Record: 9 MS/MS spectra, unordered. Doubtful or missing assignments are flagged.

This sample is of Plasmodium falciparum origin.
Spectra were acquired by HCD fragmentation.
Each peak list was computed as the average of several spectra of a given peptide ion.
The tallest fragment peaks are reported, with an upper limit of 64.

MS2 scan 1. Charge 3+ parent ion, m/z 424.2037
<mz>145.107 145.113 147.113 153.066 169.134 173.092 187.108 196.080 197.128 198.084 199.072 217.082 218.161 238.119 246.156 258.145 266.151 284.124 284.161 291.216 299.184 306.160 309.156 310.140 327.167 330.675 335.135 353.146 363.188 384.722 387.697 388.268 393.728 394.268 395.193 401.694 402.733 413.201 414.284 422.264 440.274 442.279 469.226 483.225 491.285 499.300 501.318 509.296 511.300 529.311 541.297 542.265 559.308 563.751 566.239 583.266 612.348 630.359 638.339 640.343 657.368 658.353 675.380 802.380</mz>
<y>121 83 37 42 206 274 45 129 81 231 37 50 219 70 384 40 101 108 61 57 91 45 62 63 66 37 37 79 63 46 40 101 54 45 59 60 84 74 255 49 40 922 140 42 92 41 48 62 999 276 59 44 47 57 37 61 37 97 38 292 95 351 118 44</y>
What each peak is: {"tag ion": 145.11, "a1": 246.16, "y2": 306.16, "b5^2+": 401.69, "y3": 469.23, "b6^2+": 483.23, "b3-17": 542.27, "y4-17": 566.24, "y4": 583.27, "b5": 802.38}
Likeliest peptide: [iTRAQ4plex]-EREENYMR (confidence 90%)
Mods: an iTRAQ 4-plex tag on the N-terminus
Backbone bonds with an ion: 3 of 7
Residues whose order the peaks leave open: E1-E4, M7-R8

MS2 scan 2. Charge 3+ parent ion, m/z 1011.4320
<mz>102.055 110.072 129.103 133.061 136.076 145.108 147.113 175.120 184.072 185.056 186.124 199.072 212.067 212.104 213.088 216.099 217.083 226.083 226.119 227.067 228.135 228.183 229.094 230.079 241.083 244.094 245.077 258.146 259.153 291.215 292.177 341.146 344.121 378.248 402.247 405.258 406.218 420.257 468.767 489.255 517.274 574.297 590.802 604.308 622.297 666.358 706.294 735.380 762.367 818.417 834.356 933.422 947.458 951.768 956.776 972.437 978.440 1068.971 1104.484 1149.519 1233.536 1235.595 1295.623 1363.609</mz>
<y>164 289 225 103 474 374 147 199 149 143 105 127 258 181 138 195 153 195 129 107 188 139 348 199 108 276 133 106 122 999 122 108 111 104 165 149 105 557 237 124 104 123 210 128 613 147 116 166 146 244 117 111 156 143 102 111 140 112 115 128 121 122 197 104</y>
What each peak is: {"imm. E": 102.06, "tag ion": 145.11, "y1": 291.22, "b1": 292.18, "y2-18": 402.25, "b2": 406.22, "y2": 420.26, "y5^2+": 468.77, "b3-18": 489.26, "y3-18": 517.27, "y7^2+": 590.80, "b4": 622.30, "b5": 735.38, "y10^2+": 762.37, "b6-98": 818.42, "b7-98": 947.46, "b9-98": 1149.52, "y8": 1295.62}
Likeliest peptide: [iTRAQ4plex]-FNTDLT[Phospho]ESDM[Oxidation]DEVDEDEK[iTRAQ4plex]DEK[iTRAQ4plex] (confidence 65%); [iTRAQ4plex]-FNTDLTES[Phospho]DM[Oxidation]DEVDEDEK[iTRAQ4plex]DEK[iTRAQ4plex] (confidence 35%)
The doubt is over which residue is modified.

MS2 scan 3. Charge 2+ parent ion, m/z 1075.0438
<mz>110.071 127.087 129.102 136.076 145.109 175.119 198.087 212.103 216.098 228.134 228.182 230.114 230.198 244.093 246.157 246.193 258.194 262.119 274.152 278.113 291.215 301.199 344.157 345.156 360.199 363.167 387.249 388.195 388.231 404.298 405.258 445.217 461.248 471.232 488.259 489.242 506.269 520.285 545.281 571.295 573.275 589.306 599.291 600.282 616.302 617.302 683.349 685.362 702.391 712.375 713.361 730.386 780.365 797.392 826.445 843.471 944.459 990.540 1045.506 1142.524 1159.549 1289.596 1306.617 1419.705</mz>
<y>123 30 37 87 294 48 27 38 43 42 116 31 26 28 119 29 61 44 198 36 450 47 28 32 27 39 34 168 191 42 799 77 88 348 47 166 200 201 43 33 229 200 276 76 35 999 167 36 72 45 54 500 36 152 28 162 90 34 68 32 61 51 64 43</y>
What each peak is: {"imm. Y": 136.08, "tag ion": 145.11, "int(NT-18)": 198.09, "int(TQ-18)": 212.10, "int(NT)": 216.10, "int(TQ)": 230.11, "a1": 246.16, "int(FN)": 262.12, "b1": 274.15, "int(NY)": 278.11, "y1": 291.22, "int(NTQ)": 344.16, "int(FNT-18)": 345.16, "a2": 360.20, "int(FNT)": 363.17, "y2-18": 387.25, "b2": 388.20, "y2-17": 388.23, "y2": 405.26, "a3": 461.25, "b3-18": 471.23, "b3": 489.24, "y3": 520.29, "a4": 589.31, "b4-18": 599.29, "b4": 617.30, "y4": 683.35, "a5": 702.39, "b5-18": 712.38, "b5-17": 713.36, "b5": 730.39, "y5-17": 780.37, "y5": 797.39, "b6-17": 826.45, "b6": 843.47, "y6": 944.46, "b7": 990.54, "y7": 1045.51, "y8-17": 1142.52, "y8": 1159.55, "y9-17": 1289.60, "y9": 1306.62, "y10": 1419.71}
Likeliest peptide: [iTRAQ4plex]-ENTQIIFNTFNYDNK[iTRAQ4plex] (confidence 99%)
Mods: an iTRAQ 4-plex tag on the N-terminus and an iTRAQ 4-plex tag on K15
Backbone bonds with an ion: 14 of 14
Residues whose order the peaks leave open: none

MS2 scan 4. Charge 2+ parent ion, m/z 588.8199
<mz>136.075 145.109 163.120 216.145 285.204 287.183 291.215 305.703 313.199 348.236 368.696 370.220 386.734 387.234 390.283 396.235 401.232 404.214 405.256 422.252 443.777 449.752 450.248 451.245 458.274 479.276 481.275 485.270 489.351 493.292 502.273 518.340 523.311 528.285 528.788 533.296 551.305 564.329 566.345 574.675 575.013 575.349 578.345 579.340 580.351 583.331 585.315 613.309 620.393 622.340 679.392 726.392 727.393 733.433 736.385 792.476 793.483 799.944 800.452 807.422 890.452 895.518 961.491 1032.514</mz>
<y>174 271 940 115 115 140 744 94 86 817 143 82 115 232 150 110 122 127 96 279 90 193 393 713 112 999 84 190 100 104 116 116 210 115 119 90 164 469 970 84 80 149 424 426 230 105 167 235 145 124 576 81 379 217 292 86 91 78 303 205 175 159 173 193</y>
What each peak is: {"imm. Y": 136.08, "tag ion": 145.11, "b1": 216.15, "b2": 287.18, "y1": 291.22, "a3": 422.25, "b3": 450.25, "y2": 451.25, "y3": 564.33, "a4": 585.32, "b4": 613.31, "b5": 726.39, "y4": 727.39, "y5": 890.45, "y6": 961.49}
Likeliest peptide: [iTRAQ4plex]-AAYYIC[Carbamidomethyl]K[iTRAQ4plex] (confidence 99%)
Mods: an iTRAQ 4-plex tag on the N-terminus, carbamidomethylation on C6 and an iTRAQ 4-plex tag on K7
Backbone bonds with an ion: 6 of 6
Residues whose order the peaks leave open: none

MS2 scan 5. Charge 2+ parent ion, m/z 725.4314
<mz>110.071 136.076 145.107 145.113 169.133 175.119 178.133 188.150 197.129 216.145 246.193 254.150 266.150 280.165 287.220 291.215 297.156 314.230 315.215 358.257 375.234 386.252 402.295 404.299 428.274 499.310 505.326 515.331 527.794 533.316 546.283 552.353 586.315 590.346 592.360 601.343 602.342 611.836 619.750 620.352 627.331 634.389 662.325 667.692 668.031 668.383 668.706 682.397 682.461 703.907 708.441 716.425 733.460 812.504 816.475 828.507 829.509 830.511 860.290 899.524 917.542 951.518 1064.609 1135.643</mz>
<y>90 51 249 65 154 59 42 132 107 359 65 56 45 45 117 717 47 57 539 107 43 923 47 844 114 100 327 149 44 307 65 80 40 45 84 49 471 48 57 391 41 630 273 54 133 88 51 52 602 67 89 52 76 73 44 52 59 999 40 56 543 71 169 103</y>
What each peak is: {"tag ion": 145.11, "int(PV-28)": 169.13, "a1": 188.15, "int(PV)": 197.13, "b1": 216.15, "a2": 287.22, "y1": 291.22, "b2": 315.22, "a3": 358.26, "b3": 386.25, "y2": 404.30, "a4": 505.33, "y3-18": 515.33, "b4": 533.32, "a5": 592.36, "b5-18": 602.34, "b5": 620.35, "y4": 634.39, "prec-18^2+": 716.43, "y5": 733.46, "y6-18": 812.50, "b7": 816.48, "y6": 830.51, "y8": 1064.61, "y9": 1135.64}
Likeliest peptide: [iTRAQ4plex]-AVAFSPVTELK[iTRAQ4plex] (confidence 99%)
Mods: an iTRAQ 4-plex tag on the N-terminus and an iTRAQ 4-plex tag on K11
Backbone bonds with an ion: 9 of 10
Residues whose order the peaks leave open: T8-E9

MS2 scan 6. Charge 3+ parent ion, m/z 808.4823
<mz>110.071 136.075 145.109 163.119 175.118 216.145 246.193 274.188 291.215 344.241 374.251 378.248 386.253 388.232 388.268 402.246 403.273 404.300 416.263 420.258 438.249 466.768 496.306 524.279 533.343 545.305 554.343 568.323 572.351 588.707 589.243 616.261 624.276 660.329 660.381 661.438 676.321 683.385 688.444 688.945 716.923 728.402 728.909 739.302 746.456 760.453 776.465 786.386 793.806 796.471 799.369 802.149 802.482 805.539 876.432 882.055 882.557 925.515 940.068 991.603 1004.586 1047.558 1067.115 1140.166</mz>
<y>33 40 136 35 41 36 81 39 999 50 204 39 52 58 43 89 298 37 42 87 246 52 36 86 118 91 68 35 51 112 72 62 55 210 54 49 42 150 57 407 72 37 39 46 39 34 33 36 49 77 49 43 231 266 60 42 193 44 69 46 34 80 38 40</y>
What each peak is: {"tag ion": 145.11, "b1": 216.15, "y1-17": 274.19, "y1": 291.22, "int(DK[iTRAQ4plex])": 388.23, "a3": 388.27, "y2-18": 402.25, "y4^2+": 403.27, "b3": 416.26, "y2": 420.26, "b6^2+": 466.77, "y6^2+": 496.31, "b7^2+": 524.28, "y3": 533.34, "b4": 545.31, "int(DK[iTRAQ4plex]LA)": 572.35, "b5": 660.33, "b8^2+": 660.38, "y8^2+": 688.95, "b9^2+": 716.92, "y9^2+": 746.46, "prec-18^3+": 802.48, "y4": 805.54, "y10^2+": 882.56, "y11^2+": 940.07, "y6": 991.60, "y12^2+": 1004.59, "b7": 1047.56, "b14^2+": 1067.12}
Likeliest peptide: [iTRAQ4plex]-ATVEDK[iTRAQ4plex]DK[iTRAQ4plex]LADK[iTRAQ4plex]IEK[iTRAQ4plex] (confidence 99%)
Mods: an iTRAQ 4-plex tag on the N-terminus, an iTRAQ 4-plex tag on K6, an iTRAQ 4-plex tag on K8, an iTRAQ 4-plex tag on K12 and an iTRAQ 4-plex tag on K15
Backbone bonds with an ion: 12 of 14
Residues whose order the peaks leave open: T2-V3, A10-D11

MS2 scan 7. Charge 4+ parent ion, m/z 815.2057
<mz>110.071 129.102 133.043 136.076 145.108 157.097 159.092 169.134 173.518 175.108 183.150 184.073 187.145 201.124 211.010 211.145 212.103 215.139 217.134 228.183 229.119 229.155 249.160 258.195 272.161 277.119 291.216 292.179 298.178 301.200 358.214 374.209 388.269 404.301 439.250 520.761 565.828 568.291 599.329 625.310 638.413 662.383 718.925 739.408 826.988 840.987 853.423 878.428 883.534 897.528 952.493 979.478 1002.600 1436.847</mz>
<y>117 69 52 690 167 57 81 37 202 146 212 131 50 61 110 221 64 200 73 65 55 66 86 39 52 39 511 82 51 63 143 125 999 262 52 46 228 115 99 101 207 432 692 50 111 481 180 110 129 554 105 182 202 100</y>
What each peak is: {"imm. C(cam)": 133.04, "imm. Y": 136.08, "tag ion": 145.11, "int(IP-28)": 183.15, "int(IT-28)": 187.15, "int(LD-28)": 201.12, "int(IP)": 211.15, "int(NP)": 212.10, "int(IT)": 215.14, "int(LD)": 229.12, "int(FE)": 277.12, "y1": 291.22, "b1": 292.18, "int(IPF)": 358.21, "int(PLY)": 374.21, "y2": 388.27, "b2": 439.25, "b3": 568.29, "y4-17": 599.33, "b4": 625.31, "b9^2+": 662.38, "b10^2+": 718.93, "b12^2+": 840.99, "b6": 853.42, "b13^2+": 897.53, "b7": 952.49, "b15^2+": 1002.60, "b10": 1436.85}
Likeliest peptide: [iTRAQ4plex]-FFEGLDVVK[iTRAQ4plex]IPFLPLYITTC[Carbamidomethyl]NNPK[iTRAQ4plex] (confidence 99%)
Mods: an iTRAQ 4-plex tag on the N-terminus, an iTRAQ 4-plex tag on K9, carbamidomethylation on C20 and an iTRAQ 4-plex tag on K24
Backbone bonds with an ion: 13 of 23
Residues whose order the peaks leave open: L5-D6, V8-K9, P11-F12, P14-L15, Y16-N22

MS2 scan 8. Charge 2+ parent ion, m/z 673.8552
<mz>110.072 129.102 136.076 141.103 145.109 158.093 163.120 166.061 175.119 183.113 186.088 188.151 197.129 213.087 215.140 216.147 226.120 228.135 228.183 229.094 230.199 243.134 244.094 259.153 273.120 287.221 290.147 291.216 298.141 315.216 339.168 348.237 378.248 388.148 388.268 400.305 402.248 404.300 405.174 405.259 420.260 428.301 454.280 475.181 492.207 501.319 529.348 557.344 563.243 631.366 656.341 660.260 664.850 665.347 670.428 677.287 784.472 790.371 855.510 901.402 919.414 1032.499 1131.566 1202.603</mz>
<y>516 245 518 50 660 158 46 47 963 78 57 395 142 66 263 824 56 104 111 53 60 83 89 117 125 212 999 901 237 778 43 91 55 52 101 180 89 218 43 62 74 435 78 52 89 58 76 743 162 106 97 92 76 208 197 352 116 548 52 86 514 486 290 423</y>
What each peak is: {"tag ion": 145.11, "y1-17": 158.09, "y1": 175.12, "int(NA)": 186.09, "a1": 188.15, "int(LE-28)": 215.14, "b1": 216.15, "int(LN)": 228.14, "int(LE)": 243.13, "y2-17": 273.12, "a2": 287.22, "y2": 290.15, "b2": 315.22, "y3-17": 388.15, "a3": 400.31, "y3": 405.17, "b3": 428.30, "y4-17": 475.18, "y4": 492.21, "a4": 529.35, "b4": 557.34, "y5": 563.24, "y6-17": 660.26, "prec-18^2+": 664.85, "prec-17^2+": 665.35, "b5": 670.43, "y6": 677.29, "b6": 784.47, "y7": 790.37, "b7": 855.51, "y8-18": 901.40, "y8": 919.41, "y9": 1032.50, "y10": 1131.57}
Likeliest peptide: [iTRAQ4plex]-AVLELNASDDR (confidence 99%)
Mods: an iTRAQ 4-plex tag on the N-terminus
Backbone bonds with an ion: 10 of 10
Residues whose order the peaks leave open: none

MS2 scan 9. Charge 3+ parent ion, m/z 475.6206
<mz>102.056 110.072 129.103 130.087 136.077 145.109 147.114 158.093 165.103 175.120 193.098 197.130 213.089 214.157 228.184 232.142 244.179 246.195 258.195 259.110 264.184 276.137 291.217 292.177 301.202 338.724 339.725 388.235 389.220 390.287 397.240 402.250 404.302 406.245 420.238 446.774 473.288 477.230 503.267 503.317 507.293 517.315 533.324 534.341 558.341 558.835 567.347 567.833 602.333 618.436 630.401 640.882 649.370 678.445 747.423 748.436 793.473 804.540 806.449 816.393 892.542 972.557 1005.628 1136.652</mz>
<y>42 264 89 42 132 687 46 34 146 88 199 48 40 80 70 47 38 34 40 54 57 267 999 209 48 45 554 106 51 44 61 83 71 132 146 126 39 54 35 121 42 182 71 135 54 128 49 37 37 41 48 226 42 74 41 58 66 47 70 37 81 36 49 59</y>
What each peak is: {"tag ion": 145.11, "a1": 264.18, "y1": 291.22, "b1": 292.18, "y3^2+": 339.73, "y2-18": 388.24, "y2-17": 389.22, "y4^2+": 397.24, "y2": 406.25, "b2": 420.24, "y5^2+": 446.77, "int(DK[iTRAQ4plex]D)": 503.27, "y6^2+": 503.32, "b3": 533.32, "y7-18^2+": 558.34, "y7^2+": 567.35, "b7^2+": 567.83, "int(VDK[iTRAQ4plex]D)": 602.33, "y3": 678.45, "b5": 747.42, "y4": 793.47, "y5": 892.54, "y6": 1005.63}
Likeliest peptide: [iTRAQ4plex]-FQIVDK[iTRAQ4plex]DK[iTRAQ4plex] (confidence 99%)
Mods: an iTRAQ 4-plex tag on the N-terminus, an iTRAQ 4-plex tag on K6 and an iTRAQ 4-plex tag on K8
Backbone bonds with an ion: 7 of 7
Residues whose order the peaks leave open: none